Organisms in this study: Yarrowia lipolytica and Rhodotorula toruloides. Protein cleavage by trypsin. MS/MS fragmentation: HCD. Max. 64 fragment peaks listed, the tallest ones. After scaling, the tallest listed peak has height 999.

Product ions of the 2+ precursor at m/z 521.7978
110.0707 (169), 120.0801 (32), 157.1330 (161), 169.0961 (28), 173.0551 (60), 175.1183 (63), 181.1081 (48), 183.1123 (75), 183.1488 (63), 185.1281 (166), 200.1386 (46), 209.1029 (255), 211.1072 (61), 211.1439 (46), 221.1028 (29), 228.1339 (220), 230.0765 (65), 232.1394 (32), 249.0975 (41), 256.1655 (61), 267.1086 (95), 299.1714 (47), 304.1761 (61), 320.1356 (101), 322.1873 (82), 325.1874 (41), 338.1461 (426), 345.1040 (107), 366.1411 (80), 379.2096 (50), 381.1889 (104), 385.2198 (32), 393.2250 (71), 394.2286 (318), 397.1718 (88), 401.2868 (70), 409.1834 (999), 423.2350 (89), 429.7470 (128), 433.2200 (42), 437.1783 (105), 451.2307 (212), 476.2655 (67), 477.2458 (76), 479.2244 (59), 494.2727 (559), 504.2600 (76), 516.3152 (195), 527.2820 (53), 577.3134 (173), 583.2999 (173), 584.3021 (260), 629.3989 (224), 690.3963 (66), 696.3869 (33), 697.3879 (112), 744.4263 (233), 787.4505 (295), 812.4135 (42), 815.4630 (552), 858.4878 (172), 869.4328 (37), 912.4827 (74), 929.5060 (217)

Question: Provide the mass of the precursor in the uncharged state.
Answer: It is 1041.581 Da, since (m/z − 1.00728) × 2 gives that value.

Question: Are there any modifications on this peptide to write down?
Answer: No modification to report.

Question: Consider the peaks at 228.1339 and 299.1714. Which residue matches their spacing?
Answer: A gap of 71.0375 fits alanine (A), residue mass 71.0371.

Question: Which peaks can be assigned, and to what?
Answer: 175.1183 -> y1 | 401.2868 -> y3 | 516.3152 -> y4 | 629.3989 -> y5 | 744.4263 -> y6 | 815.4630 -> y7 | 929.5060 -> y8 | 228.1339 -> b2 | 299.1714 -> b3 | 527.2820 -> b5 | 912.4827 -> y8-NH3 | 211.1072 -> b2-NH3 | 397.1718 -> b4-NH3 | 200.1386 -> a2

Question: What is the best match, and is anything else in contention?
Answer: LNADIDLLR [0.99]
Apparently also in the isolation window: DGGDLGFFGR, charge 2, m/z 520.74; its peaks: 173.0551 -> b2 | 230.0765 -> b3 | 232.1394 -> y2 | 345.1040 -> b4 | 379.2096 -> y3 | 583.2999 -> y5 | 696.3869 -> y6